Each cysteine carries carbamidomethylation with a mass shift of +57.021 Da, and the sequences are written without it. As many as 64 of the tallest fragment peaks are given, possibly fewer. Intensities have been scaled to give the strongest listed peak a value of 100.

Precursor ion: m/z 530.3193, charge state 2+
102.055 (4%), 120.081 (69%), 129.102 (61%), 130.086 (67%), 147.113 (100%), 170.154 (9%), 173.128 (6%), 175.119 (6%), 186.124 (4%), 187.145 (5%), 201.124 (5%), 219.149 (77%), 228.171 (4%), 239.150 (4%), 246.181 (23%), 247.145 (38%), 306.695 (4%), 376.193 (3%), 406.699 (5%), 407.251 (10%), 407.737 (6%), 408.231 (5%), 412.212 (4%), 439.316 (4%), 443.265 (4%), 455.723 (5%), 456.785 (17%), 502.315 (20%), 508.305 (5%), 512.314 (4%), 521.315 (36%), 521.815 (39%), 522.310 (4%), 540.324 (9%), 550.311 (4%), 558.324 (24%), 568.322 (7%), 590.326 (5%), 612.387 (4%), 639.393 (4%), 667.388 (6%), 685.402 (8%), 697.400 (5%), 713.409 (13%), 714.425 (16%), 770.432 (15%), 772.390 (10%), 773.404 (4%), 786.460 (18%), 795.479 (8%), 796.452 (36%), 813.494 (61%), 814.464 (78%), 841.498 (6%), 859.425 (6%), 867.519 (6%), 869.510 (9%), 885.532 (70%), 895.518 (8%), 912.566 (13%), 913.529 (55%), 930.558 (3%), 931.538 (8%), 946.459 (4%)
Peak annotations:
mz,ion
147.113,y1
814.464,b8
219.149,a2
885.532,a9
120.081,imm. F
130.086,y1-NH3
129.102,y1-H2O
813.494,y8
913.529,b9
521.815,precursor-H2O++ iso1
247.145,b2
521.315,precursor-H2O++
796.452,b8-H2O
558.324,y6
246.181,y2
502.315,b4
786.460,a8
456.785,y9++
714.425,y7
912.566,y9
713.409,b7
407.251,y8++
895.518,b9-H2O
795.479,y8-H2O
407.737,b8++
173.128,int(TV-CO)
697.400,y7-NH3
201.124,int(TV)
443.265,y5-H2O
228.171,y2-H2O
Possible sequences:
1. FVVRPGGTVK (99%)
Modified residues: none | Chemical formula: C49H82N14O12 | Theoretical neutral mass: 1058.6237 Da | Error: +0.4 ppm | Species: Burkholderia thailandensis | Precursor neutral mass: 1058.624 Da

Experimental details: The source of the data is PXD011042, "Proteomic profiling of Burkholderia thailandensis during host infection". The study's record names Homo sapiens and Burkholderia thailandensis. Click reaction with biotin-alkyne and streptavidin enrichment; short SDS-PAGE lane cut into 10 bands, in-gel trypsin digestion; nanoLC C18 coupled to Q Exactive, data-dependent top-15, label-free spectral counting. Protease for the digest: trypsin. MS instrument: Q Exactive.